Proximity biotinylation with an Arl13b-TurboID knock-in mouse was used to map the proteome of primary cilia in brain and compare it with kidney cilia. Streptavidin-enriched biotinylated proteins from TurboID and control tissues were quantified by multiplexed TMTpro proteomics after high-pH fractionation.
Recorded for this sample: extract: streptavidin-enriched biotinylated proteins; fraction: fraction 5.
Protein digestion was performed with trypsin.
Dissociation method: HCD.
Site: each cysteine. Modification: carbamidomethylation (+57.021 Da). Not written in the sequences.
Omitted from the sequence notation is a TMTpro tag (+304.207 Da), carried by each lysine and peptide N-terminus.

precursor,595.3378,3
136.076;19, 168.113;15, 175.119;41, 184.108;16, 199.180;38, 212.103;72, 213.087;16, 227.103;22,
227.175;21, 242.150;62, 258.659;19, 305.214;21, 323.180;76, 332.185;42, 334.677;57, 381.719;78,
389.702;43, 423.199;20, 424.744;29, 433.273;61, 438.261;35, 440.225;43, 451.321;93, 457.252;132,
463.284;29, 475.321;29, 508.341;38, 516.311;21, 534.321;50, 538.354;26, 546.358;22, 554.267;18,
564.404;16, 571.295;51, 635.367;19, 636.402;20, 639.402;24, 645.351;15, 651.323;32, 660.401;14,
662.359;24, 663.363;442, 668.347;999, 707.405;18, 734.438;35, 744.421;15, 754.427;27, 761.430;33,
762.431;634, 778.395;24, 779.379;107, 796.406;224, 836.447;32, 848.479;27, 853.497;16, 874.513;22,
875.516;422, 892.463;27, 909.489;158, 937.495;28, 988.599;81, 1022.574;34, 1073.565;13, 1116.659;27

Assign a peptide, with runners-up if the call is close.
QTEVLLQPNPNAR
Match probability: 99%

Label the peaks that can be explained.
668.347 y6, 762.431 b4, 663.363 b3, 875.516 b5, 796.406 y7, 909.489 y8, 457.252 y4, 779.379 y7-NH3, 988.599 b6, 212.103 internal PN, 242.150 internal LQ, 433.273 b1, 334.677 y6++, 571.295 y5, 534.321 b2, 440.225 y4-NH3, 175.119 y1, 199.180 internal LL-CO, 734.438 a4, 1022.574 y9, 651.323 y6-NH3, 892.463 y8-NH3, 1116.659 b7, 305.214 whole tag, 227.175 internal LL, 516.311 b2-H2O, 423.199 internal PNPN, 635.367 a3, 554.267 y5-NH3, 184.108 internal PN-CO, 645.351 b3-H2O, 744.421 b4-H2O

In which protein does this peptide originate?
Endophilin-B1 (Sh3glb1, Q9JK48), residues 62 to 74.

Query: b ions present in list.
b1, b2, b3, b4, b5, b6 and b7.